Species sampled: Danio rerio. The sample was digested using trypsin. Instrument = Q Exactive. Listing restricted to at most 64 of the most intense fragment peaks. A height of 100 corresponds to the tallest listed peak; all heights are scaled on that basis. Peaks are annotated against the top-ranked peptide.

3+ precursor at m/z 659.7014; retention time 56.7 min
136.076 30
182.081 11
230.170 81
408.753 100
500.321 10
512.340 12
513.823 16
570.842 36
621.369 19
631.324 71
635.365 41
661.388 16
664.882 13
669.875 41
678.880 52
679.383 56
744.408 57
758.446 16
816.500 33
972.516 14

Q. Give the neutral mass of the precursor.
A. With 1.00728 as the proton mass, (m/z − 1.00728) × 3 = 1976.082 Da.

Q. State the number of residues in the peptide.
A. 13 residues long.

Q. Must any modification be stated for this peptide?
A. Reportable modification: yes; a TMT 6/10/11-plex tag on the N-terminus and a TMT 6/10/11-plex tag on K2.

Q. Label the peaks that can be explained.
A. 136.08 = Imm-Y, 182.08 = y1+, 230.17 = intact tag, 408.75 = b3++, 513.82 = b5++, 570.84 = b6++, 635.37 = b7++, 669.88 = b8-H2O++, 678.88 = b8++, 679.38 = b8++ 13C, 816.50 = b3+

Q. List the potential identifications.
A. [+229.1629]-NK[+229.1629]DPLNESVVQLY, probability 0.99

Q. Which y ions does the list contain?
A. y1.